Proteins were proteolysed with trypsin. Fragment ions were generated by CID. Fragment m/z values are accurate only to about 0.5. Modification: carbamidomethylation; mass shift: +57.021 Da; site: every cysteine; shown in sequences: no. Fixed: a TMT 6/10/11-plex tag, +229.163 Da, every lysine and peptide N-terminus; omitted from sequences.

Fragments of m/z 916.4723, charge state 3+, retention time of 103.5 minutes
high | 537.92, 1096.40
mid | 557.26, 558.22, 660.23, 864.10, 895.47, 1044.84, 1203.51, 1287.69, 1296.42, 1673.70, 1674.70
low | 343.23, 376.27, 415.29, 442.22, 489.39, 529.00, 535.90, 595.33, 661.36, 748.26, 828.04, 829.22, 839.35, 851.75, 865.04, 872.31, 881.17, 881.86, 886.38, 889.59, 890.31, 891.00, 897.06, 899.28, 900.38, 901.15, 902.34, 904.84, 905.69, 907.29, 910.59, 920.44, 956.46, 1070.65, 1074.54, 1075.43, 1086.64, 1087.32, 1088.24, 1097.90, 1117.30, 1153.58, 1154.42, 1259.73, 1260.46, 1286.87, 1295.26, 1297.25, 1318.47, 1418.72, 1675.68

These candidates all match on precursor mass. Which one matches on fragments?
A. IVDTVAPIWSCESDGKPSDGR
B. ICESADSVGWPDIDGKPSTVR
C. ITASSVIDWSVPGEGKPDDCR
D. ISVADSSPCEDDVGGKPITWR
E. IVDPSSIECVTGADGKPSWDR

E = IVDPSSIECVTGADGKPSWDR.

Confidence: 99%
Peak assignments: 660.23 is y5 | 1074.54 is y7 | 537.92 is y7(2+) | 595.33 is y8(2+) | 1260.46 is y9 | 1418.72 is y11 | 839.35 is y13(2+) | 1096.40 is y18(2+) | 1153.58 is y19(2+) | 1203.51 is y20(2+) | 343.23 is b1 | 442.22 is b2 | 557.26 is b3 | 1070.65 is b8 | 1673.70 is b14 | 1044.84 is b16(2+) | 910.59 is parent-18(3+) | 558.22 is b3 isotope | 661.36 is y5 isotope | 1075.43 is y7 isotope | 1674.70 is b14 isotope